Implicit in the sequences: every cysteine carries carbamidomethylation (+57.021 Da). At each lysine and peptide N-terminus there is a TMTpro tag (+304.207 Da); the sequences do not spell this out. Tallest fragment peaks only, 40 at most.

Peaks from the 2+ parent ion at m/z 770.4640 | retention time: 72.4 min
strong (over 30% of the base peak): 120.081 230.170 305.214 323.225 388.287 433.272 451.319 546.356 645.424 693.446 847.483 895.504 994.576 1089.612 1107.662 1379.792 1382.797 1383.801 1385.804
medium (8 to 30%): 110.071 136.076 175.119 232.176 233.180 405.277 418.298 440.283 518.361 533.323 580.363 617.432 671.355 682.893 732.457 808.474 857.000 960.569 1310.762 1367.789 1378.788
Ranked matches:
- QLVSN(deam)LEK	secure
Theoretical neutral mass: 1538.9165 Da; Error: -2.0 ppm; Bond coverage: 7 of 7; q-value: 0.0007; Protein: Myosin-11 (MYH11, P35749); Residues whose order the peaks leave open: none
Ion assignments: 451.319 = y1 +K; 580.363 = y2 +E; 693.446 = y3 +L; 808.474 = y4 +N(deam); 895.504 = y5 +S; 994.576 = y6 +V; 1107.662 = y7 +L; 433.272 = b1 +Q; 546.356 = b2 +L; 645.424 = b3 +V; 732.457 = b4 +S; 847.483 = b5 +N(deam); 960.569 = b6 +L; 1089.612 = b7 +E; 405.277 = a1; 518.361 = a2; 617.432 = a3; 305.214 = whole tag

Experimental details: The sample material stems from Homo sapiens. Digestion: trypsin. The measurements used Orbitrap Exploris 480 as the mass spectrometer and HCD for fragmentation.